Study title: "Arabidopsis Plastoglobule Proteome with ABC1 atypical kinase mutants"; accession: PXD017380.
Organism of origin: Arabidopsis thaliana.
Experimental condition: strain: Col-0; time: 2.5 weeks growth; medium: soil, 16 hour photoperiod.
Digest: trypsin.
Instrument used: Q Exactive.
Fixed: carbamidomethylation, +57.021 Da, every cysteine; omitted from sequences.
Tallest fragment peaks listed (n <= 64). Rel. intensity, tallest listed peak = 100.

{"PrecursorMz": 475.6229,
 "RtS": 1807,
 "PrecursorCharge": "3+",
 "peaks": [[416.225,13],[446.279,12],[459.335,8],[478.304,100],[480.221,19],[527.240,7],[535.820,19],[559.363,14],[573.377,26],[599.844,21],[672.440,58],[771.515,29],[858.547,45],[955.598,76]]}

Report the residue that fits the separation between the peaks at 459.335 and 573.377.
Subtraction gives 114.042, which matches the residue mass of asparagine (N) (114.043).

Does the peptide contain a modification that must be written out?
Modifications to report: none.

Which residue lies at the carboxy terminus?
It is lysine (K).

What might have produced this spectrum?
LLGADPSVVNLKAK, 99%

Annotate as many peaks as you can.
459.335 is y4; 478.304 is y9 2+; 535.820 is y10 2+; 573.377 is y5; 599.844 is y12 2+; 672.440 is y6; 771.515 is y7; 858.547 is y8; 955.598 is y9

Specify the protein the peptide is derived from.
2-C-methyl-D-erythritol 2,4-cyclodiphosphate synthase, chloroplastic (ISPF, Q9CAK8), residues 193 to 206 (shared; other genes: 1).

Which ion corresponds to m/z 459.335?
The peak at m/z 459.335 comes from y4, that is, the last 4 residues (LKAK), charge 1+.

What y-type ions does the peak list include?
y4, y5, y6, y7, y8, y9, y10 and y12.

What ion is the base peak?
The peak at m/z 478.304 comes from y9 2+, that is, the last 9 residues (PSVVNLKAK), charge 2+.